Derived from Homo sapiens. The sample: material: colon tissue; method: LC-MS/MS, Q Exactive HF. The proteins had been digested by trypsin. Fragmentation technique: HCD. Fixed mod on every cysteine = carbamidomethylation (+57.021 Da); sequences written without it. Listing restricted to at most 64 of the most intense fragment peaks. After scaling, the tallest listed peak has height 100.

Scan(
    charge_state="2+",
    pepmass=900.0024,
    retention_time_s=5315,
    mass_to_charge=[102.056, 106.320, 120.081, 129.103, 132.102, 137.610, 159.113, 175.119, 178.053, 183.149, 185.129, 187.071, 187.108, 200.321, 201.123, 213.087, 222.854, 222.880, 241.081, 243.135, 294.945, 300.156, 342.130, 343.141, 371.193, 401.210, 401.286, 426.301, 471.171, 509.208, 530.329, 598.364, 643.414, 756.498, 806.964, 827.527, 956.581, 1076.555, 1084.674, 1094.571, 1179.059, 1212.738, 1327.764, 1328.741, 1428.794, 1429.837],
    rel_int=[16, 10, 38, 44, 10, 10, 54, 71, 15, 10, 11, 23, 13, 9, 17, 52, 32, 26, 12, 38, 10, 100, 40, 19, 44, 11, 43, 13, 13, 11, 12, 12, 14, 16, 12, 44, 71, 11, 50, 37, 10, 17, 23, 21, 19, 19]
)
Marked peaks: 102.06 immonium E, 175.12 y1, 185.13 LA internal, 187.07 b2, 243.14 LE internal, 300.16 b3, 371.19 b4, 401.29 y3, 530.33 y4, 598.36 y10-NH3++, 643.41 y5, 756.50 y6, 806.96 y14++, 827.53 y7, 956.58 y8, 1084.67 y9, 1212.74 y10, 1327.76 y11, 1428.79 y12
Proposed peptide: ADLATDQKEALLELLR [almost certain]
PTMs: none | Formula: C78H135N21O27 | Monoisotopic mass: 1797.9836 Da | Share of listed intensity explained: 53% | Cleavages seen: 13 of 15 | Source protein: Bystin (BYSL, Q13895) | Location: 391-406 | Species: Homo sapiens | Measured neutral mass: 1797.990 Da